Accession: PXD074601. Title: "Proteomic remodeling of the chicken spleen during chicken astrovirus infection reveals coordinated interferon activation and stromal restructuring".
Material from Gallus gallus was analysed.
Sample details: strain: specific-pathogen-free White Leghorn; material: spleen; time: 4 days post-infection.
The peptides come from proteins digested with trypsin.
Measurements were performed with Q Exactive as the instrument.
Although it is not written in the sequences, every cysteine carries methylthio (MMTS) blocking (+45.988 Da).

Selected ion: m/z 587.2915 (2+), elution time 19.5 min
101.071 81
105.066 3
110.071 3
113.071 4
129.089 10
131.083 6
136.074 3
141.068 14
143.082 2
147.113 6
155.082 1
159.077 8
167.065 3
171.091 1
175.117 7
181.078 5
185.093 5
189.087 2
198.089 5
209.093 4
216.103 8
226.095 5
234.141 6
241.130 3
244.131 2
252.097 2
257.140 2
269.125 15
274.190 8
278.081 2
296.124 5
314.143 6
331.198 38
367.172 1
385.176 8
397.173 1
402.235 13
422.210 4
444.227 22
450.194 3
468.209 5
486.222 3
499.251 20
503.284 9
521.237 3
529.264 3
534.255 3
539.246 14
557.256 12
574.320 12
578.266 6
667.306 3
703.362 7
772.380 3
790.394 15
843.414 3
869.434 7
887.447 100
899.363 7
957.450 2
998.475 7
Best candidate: ASQPSEATAPSK (99%)
Formula: C48H80N14O20 | Mass error: +1.0 ppm | Observed mass: 1172.568 Da | Order not fixed by the main ion series: A1-S2, P10-S11
Labelled peaks:
immonium Q 101.071
a(2) 131.083
b(2)-H2O 141.068
y(1) 147.113
b(2) 159.077
internal PS 185.093
internal ATA 244.131
b(3)-H2O 269.125
y(3) 331.198
y(4) 402.235
y(9)²⁺ 444.227
internal PSEAT 486.222
y(10)-H2O²⁺ 499.251
y(5) 503.284
internal PSEATA 557.256
y(6) 574.320
y(7) 703.362
y(8)-H2O 772.380
y(8) 790.394
y(9)-H2O 869.434
y(9) 887.447
y(10)-NH3 998.475